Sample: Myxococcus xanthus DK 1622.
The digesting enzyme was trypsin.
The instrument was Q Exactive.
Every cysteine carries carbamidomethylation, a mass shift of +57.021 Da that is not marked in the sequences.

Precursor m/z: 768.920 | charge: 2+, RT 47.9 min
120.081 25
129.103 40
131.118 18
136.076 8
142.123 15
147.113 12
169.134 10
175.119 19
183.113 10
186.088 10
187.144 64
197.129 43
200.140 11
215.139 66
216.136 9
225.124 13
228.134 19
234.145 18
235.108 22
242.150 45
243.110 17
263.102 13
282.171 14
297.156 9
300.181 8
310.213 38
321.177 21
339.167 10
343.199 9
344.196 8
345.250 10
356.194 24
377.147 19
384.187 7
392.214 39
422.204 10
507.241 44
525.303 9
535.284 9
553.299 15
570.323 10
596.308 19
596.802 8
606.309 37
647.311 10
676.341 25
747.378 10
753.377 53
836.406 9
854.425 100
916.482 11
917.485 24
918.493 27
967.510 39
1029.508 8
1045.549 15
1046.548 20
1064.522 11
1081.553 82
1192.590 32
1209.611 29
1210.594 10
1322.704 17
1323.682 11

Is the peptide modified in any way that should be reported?
None.

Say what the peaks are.
m/z 147.113: y1 +K
m/z 234.145: y2 +S
m/z 321.177: y3 +S
m/z 392.214: y4 +A
m/z 507.241: y5 +D
m/z 606.309: y6 +V
m/z 753.377: y7 +F
m/z 854.425: y8 +T
m/z 967.510: y9 +L
m/z 1081.553: y10 +N
m/z 1209.611: y11 +Q
m/z 1322.704: y12 +L
m/z 215.139: b2 +LT
m/z 570.323: b5 +LQN
m/z 129.103: y1-H2O
m/z 216.136: y2-H2O
m/z 1064.522: y10-NH3
m/z 1192.590: y11-NH3
m/z 596.308: y11-H2O(2+)
m/z 596.802: y11-NH3(2+)
m/z 197.129: b2-H2O
m/z 310.213: b3-H2O
m/z 553.299: b5-NH3
m/z 187.144: a2
m/z 200.140: int(NL-CO)
m/z 228.134: int(NL)
m/z 242.150: int(LQ)
m/z 243.110: int(QN)
m/z 343.199: int(TLQ)
m/z 356.194: int(LQN)
m/z 120.081: immonium F

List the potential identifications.
LTLQNLTFVDASSK (99%)

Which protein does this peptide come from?
Lipoprotein (MXAN_2793, Q1D8L3), residues 173 to 186.